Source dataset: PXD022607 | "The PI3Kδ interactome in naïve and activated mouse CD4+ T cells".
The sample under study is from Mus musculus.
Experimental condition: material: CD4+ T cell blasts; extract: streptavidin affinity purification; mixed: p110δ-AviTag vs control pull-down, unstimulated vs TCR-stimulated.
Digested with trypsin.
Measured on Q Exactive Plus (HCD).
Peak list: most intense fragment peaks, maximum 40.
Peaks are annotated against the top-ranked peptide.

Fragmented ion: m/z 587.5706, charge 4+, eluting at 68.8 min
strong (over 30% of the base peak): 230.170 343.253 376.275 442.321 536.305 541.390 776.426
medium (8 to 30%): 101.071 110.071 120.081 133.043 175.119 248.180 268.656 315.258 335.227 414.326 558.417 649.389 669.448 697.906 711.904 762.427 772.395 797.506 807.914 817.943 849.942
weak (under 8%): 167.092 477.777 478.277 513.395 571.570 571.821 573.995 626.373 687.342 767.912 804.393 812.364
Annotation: {"101.071": "immonium Q", "110.071": "immonium H", "120.081": "immonium F", "133.043": "immonium C(cam)", "230.170": "cleaved tag", "268.656": "y2 2+", "315.258": "a1", "343.253": "b1", "376.275": "y1", "414.326": "a2", "442.321": "b2", "513.395": "a3", "536.305": "y2", "541.390": "b3", "571.570": "p-CH4SO 4+", "571.821": "p-CH4SO 4+ 13C", "626.373": "b9 2+", "649.389": "y3", "669.448": "b4", "711.904": "b11 2+", "767.912": "b12-NH3 2+", "772.395": "y11-CH4SO 2+", "776.426": "b12 2+", "797.506": "b6", "804.393": "y11 2+", "849.942": "b13 2+"}
Sequences that fit:
1) (+229.16)-LVVQAGLFH(+57.02)GNEM(+15.99)LC(+57.02)K(+229.16) (moderate, 70%)
2) none of these (very weak, 30%)
Precursor neutral mass: 2346.253 Da